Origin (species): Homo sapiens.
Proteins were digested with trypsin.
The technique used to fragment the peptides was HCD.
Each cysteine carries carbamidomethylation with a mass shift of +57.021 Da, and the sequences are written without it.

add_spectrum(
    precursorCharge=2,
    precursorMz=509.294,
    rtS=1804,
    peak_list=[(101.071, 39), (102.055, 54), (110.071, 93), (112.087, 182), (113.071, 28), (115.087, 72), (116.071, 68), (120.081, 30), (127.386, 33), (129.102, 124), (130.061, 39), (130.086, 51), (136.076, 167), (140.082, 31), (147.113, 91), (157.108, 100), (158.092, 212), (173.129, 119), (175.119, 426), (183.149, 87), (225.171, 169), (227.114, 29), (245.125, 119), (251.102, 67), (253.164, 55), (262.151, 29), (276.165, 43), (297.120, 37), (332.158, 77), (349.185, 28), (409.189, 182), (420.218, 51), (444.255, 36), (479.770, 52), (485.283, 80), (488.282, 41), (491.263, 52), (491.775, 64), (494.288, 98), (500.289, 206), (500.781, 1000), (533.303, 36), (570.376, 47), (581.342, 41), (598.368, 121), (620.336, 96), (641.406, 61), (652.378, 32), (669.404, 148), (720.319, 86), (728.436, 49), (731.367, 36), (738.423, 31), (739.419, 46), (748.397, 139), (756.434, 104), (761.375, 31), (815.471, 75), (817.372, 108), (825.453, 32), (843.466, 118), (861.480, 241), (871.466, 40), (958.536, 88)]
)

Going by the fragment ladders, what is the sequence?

The neutral mass calculated from the precursor m/z 509.294 and charge 2+ is 1016.573 Da.

Start at 19.018 (water plus a proton) and follow the y series from the C-terminus:
y1 175.119: +156.101 = R
y2 262.151: +87.032 = S
y3 349.185: +87.034 = S
y4 420.218: +71.033 = A
y5 533.303: +113.085 = L/I
y6 620.336: +87.033 = S
y7 748.397: +128.061 = Q
y8 861.480: +113.083 = L/I
Subtracting the last y ion from MH+: 156.10 = R

b fragments, read from the N-terminus, starting with one proton (1.007):
b 485.283: +484.276 = a gap that this step does not resolve
b 598.368: +113.085 = L/I
b 669.404: +71.036 = A
b 756.434: +87.030 = S
b 843.466: +87.032 = S
Subtracting water and the last b ion from MH+: 156.10 = R

Matched to RIQSLASSR, 1016.573 Da calc. The ladders do not distinguish L from I.

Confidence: confident
Annotated peaks: 101.071 [imm Q], 112.087 [imm R-17], 157.108 [y1-18], 158.092 [y1-17], 175.119 [y1], 245.125 [y2-17], 253.164 [b2-17], 262.151 [y2], 332.158 [y3-17], 349.185 [y3], 420.218 [y4], 485.283 [b4], 500.289 [precursor-18(2+)], 500.781 [precursor-17(2+)], 533.303 [y5], 581.342 [b5-17], 598.368 [b5], 620.336 [y6], 641.406 [a6], 652.378 [b6-17], 669.404 [b6], 728.436 [a7], 731.367 [y7-17], 738.423 [b7-18], 748.397 [y7], 756.434 [b7], 815.471 [a8], 825.453 [b8-18], 843.466 [b8], 861.480 [y8]